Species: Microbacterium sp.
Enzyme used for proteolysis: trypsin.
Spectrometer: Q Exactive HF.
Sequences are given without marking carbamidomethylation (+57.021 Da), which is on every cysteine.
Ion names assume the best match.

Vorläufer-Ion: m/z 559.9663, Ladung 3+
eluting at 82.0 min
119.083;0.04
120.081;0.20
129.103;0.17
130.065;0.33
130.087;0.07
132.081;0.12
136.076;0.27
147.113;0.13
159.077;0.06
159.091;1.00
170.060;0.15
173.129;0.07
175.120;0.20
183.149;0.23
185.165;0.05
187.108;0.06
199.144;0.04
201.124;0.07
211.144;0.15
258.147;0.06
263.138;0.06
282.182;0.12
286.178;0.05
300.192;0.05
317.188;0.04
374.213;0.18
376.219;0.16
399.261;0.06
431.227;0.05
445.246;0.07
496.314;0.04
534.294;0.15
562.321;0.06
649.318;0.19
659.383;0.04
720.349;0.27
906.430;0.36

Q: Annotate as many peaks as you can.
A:
129.103 y1-H2O
130.087 y1-NH3
136.076 Y immonium
147.113 y1
159.077 internal SA
159.091 W immonium
173.129 a2
183.149 internal PI-CO
187.108 internal SV
199.144 internal VV
201.124 b2
211.144 internal PI
258.147 y2-NH3
263.138 internal VY
282.182 b3-H2O
286.178 internal SVV
300.192 b3
376.219 y3
399.261 b4
534.294 y5
562.321 b5
649.318 y6
659.383 b6
720.349 y7
906.430 y8

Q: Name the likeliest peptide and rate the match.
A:
  LSVVYPIWADSATQK (99%)

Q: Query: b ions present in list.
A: b2, b3, b4, b5 and b6.

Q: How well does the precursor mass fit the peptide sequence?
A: We calculate m/z 559.9664, so the error is -0.2 ppm.

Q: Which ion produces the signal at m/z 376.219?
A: m/z 376.219 corresponds to y3, i.e. the last 3 residues (TQK), charge 1+.

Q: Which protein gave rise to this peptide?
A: ABC transporter family substrate-binding protein (NMQ05_07820, A0ACD4BA27, Microbacterium maritypicum), residues 405 to 419; it is shared, with other genes numbering 2.